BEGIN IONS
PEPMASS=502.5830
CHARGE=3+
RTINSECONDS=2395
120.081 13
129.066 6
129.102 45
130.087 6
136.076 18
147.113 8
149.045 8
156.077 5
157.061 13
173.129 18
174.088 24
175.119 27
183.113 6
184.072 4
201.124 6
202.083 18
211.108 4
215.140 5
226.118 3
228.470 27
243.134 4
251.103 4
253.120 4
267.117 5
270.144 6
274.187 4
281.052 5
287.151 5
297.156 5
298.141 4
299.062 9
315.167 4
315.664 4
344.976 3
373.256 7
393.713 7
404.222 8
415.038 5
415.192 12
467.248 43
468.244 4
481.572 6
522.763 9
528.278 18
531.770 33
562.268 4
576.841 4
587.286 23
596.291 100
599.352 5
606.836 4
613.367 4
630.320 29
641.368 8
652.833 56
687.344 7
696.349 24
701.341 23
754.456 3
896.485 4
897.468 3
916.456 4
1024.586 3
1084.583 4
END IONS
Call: NSLEEFRPEASAR
Confidence: 99%
Calculated monoisotopic mass: 1504.7270 Da
Mass error: +0.1 ppm
Matched intensity: 61%
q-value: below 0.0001
Taxon: Homo sapiens
Ion assignments:
- 120.081: imm(F)
- 173.129: internal-SL-CO
- 174.088: a2
- 175.119: y1
- 183.113: internal-SL-H2O
- 184.072: b2-H2O
- 201.124: internal-SL
- 202.083: b2
- 215.140: internal-LE-CO
- 243.134: internal-LE
- 297.156: b3-H2O
- 298.141: b3-NH3
- 315.167: b3
- 315.664: y6^2
- 393.713: y7^2
- 404.222: y4
- 467.248: y8^2
- 522.763: y9-H2O^2
- 531.770: y9^2
- 587.286: b10^2
- 596.291: y10^2
- 630.320: y6
- 652.833: y11^2
- 687.344: y12-H2O^2
- 696.349: y12^2
- 916.456: y8-NH3

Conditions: Origin (species): Homo sapiens. Recorded for this sample: strain: HEK-293T; material: nuclear extract; extract: mNeonGreen-Trap immunoprecipitation. Enzymatic digestion was performed using trypsin. Instrument: Orbitrap Exploris 480, HCD.